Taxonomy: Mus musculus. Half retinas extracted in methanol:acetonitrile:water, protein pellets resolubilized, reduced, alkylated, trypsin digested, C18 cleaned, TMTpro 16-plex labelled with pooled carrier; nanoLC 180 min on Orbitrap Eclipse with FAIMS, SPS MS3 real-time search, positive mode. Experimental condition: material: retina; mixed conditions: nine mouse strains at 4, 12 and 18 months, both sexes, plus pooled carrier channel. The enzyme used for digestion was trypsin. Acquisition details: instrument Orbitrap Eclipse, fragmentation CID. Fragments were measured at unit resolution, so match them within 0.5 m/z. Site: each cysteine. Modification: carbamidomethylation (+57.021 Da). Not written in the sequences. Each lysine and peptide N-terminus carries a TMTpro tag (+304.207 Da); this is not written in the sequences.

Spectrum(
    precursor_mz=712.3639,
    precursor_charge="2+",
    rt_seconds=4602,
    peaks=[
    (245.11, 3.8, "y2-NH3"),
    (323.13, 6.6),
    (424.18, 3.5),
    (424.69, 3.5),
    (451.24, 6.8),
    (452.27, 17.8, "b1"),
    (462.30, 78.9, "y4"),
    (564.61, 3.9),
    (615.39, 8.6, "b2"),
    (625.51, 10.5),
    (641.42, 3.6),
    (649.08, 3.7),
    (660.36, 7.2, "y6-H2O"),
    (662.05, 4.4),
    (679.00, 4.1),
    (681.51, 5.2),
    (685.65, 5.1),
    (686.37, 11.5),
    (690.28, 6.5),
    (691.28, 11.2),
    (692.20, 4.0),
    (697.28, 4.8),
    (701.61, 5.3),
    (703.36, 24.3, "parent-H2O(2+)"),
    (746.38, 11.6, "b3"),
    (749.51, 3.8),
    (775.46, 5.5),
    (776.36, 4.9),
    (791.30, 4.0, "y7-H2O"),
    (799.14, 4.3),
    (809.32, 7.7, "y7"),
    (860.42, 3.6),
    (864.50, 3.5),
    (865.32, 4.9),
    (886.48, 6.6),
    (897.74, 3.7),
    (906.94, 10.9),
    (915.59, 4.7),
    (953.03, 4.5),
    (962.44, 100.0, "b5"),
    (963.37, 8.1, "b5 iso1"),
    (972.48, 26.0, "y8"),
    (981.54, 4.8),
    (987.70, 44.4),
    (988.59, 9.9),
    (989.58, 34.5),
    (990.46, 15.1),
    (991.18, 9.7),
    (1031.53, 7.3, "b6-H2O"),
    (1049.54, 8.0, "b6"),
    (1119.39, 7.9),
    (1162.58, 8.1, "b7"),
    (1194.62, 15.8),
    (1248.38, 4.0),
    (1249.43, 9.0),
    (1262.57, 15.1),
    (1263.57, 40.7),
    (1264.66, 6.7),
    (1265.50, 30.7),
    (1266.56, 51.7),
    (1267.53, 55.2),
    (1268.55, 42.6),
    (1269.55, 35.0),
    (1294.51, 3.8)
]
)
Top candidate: FYMTDSISR
Confidence in the match: 99%
Calculated mass: 1422.7138 Da
Precursor error: -0.4 ppm
Matched intensity: 35%
Backbone bonds with an ion: 6 of 8
Protein match: NADH-ubiquinone oxidoreductase 75 kDa subunit, mitochondrial (Ndufs1, Q91VD9)
Residues: 694-702
Taxon: Mus musculus
Neutral mass: 1422.713 Da
Peptide ends: one end was not made by the enzyme